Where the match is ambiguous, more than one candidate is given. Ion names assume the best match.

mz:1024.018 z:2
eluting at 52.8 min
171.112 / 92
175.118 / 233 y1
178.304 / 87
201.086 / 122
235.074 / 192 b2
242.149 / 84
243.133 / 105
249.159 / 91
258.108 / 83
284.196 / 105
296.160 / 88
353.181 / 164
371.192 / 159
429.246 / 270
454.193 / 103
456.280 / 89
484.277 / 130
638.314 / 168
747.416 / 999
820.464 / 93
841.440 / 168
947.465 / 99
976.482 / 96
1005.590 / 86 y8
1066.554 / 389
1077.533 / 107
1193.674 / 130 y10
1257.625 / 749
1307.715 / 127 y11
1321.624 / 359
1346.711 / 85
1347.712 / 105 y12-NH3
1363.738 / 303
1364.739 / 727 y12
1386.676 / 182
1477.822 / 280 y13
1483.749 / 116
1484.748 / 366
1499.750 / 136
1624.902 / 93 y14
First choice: M[+15.9949]SSTFIGNSTAIQ[+0.9840]ELFKR [0.30] / none of these [0.70]
Neutral mass: 2046.021 Da

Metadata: The protein sample was treated with trypsin for digestion. For these measurements the instrument was Orbitrap Fusion Lumos.